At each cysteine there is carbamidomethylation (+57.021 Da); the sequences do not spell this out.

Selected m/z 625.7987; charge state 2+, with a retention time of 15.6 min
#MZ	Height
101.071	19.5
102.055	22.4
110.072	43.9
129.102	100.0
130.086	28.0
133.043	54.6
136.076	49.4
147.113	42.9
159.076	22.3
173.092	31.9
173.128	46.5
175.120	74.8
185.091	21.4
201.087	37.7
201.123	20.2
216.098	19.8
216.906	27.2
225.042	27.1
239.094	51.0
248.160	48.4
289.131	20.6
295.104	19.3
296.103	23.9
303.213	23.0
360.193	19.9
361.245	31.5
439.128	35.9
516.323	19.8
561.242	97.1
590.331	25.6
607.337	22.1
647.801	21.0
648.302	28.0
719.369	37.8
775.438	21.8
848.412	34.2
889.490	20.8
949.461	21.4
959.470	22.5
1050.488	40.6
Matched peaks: 175.12 is y1 | 719.37 is y6 | 201.09 is b2 | 848.41 is y7 | 173.09 is a2 | 590.33 is y5 | 102.06 is imm. E | 949.46 is y8 | 360.19 is y6(2+) | 101.07 is imm. Q
Plausible peptides:
- AETTEESISQR - 99%
Chemical formula: C49H83N15O23 | Calculated mass: 1249.5786 Da | Error: +3.4 ppm | Bond coverage: 6 of 10 | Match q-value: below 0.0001 | Taxon: Giardia duodenalis | Measured neutral mass: 1249.583 Da | Order not fixed by the main ion series: A1-E2, S7-Q10

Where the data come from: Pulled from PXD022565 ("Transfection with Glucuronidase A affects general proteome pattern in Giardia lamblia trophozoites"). Derived from Giardia duodenalis assemblage B. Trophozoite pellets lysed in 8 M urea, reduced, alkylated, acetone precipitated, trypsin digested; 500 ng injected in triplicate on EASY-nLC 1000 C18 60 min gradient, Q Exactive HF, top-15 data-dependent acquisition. Experimental condition: strain: WBC6; material: trophozoites; genotype: wild type (untransfected); medium: modified TYI-S-33. Digestion of the proteins employed trypsin. Acquired on Q Exactive HF with HCD.